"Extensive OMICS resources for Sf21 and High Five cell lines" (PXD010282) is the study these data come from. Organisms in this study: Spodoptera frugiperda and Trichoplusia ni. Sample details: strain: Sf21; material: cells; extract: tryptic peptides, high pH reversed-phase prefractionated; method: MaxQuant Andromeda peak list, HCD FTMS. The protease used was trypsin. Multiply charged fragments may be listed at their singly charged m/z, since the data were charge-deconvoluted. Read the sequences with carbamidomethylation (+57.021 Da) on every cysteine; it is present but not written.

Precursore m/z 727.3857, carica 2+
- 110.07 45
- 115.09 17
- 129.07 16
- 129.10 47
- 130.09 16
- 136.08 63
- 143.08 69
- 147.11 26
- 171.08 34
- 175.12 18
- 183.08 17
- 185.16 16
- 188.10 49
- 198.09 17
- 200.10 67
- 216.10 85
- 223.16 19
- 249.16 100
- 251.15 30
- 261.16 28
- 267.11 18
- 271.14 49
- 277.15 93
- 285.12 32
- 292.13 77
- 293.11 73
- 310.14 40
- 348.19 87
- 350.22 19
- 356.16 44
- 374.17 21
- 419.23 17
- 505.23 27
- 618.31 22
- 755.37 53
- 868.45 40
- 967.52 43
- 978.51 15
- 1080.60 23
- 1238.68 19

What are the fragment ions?
- 147.11: y1
- 261.16: y2
- 505.23: y4
- 618.31: y5
- 755.37: y6
- 868.45: y7
- 967.52: y8
- 1080.60: y9
- 1238.68: y11
- 216.10: b2
- 374.17: b4
- 129.10: y1-18
- 130.09: y1-17
- 198.09: b2-18
- 285.12: b3-18
- 356.16: b4-18
- 188.10: a2
- 350.22: internal-VLH
- 110.07: H immonium

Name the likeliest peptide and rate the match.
{"NTSAIVLHIDENK": "secure"}

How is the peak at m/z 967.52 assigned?
Peak m/z 967.52 -> y8: the last 8 residues (VLHIDENK), charge 1+.

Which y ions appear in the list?
y1, y2, y4, y5, y6, y7, y8, y9 and y11.

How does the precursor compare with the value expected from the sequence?
m/z calculated: 727.3859. Resulting error: -0.3 ppm.

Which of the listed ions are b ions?
b2 and b4.